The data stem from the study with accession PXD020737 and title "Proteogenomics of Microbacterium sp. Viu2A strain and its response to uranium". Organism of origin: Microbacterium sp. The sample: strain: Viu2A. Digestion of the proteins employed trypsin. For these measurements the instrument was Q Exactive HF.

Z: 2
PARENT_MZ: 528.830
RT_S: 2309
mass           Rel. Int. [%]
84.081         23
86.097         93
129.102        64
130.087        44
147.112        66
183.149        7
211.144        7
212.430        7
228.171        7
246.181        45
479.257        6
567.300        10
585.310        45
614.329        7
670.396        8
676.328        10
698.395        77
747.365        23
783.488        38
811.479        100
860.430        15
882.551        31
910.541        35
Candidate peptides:
  RGVANSLLVK | 90%
Mods: none
Chemical formula: C46H85N15O13
Theoretical neutral mass: 1055.6451 Da
Share of listed intensity explained: 89%
Cleavages seen: 4 of 9
Source protein: Phosphopyruvate hydratase (eno, A0ACD4B373)
Protein positions: 326-335
Neutral mass: 1055.645 Da
Order taken from the database: R1-S6
Explained peaks: y1 147.112 | y2 246.181 | b6 585.310 | b7 698.395 | b8 811.479 | b9 910.541 | y1-H2O 129.102 | y1-NH3 130.087 | y2-H2O 228.171 | b6-H2O 567.300 | a7 670.396 | a8 783.488 | a9 882.551 | K-NH3 immonium 84.081 | L/I immonium 86.097